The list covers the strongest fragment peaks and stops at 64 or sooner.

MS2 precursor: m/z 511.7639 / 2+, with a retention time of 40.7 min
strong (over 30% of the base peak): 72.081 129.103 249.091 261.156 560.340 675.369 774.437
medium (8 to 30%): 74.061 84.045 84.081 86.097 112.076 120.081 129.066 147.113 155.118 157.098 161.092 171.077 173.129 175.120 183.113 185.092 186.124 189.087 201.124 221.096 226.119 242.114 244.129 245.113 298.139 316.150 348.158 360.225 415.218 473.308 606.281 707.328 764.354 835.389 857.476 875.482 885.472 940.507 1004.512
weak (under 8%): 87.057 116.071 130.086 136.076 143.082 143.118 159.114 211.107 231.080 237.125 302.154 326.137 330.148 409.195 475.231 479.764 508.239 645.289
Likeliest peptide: M(ox)TVDSLVNK [99%]
PTMs: oxidation on M1 | Chemical formula: C42H75N11O16S | Calculated mass: 1021.5114 Da | Precursor mass error: +1.8 ppm | Explained intensity: 62% | Cleavages seen: 8 of 8 | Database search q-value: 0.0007 | Protein: L-dopachrome tautomerase (DCT, P40126) | Position in protein: 30-38 | Neutral mass: 1021.513 Da | Residues whose order the peaks leave open: none
Peaks accounted for:
mz,ion
147.113,y(1)
261.156,y(2)
360.225,y(3)
473.308,y(4)
560.340,y(5)
675.369,y(6)
774.437,y(7)
875.482,y(8)
249.091,b(2)
348.158,b(3)
129.103,y(1)-H2O
130.086,y(1)-NH3
244.129,y(2)-NH3
857.476,y(8)-H2O
185.092,b(2)-CH4SO
231.080,b(2)-H2O
330.148,b(3)-H2O
645.289,b(6)-H2O
221.096,a(2)
479.764,parent-CH4SO^2
173.129,internal TV-CO
183.113,internal TV-H2O
201.124,internal TV
298.139,internal TVD-H2O
316.150,internal TVD
415.218,internal VDSL
72.081,Imm-V
74.061,Imm-T
84.081,Imm-K-NH3
86.097,Imm-L/I
87.057,Imm-N
Probable second peptide in the scan: TSAGTGGMWR [z=2] - y(1) 175.120, b(2) 189.087, y(5) 606.281, y(6) 707.328, y(7) 764.354, y(8) 835.389

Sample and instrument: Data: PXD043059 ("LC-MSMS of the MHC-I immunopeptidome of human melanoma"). This one is from Homo sapiens. Recorded for this sample: extract: MHC class I immunoprecipitated peptides. No protease was added before measurement. The data come from orbitrap.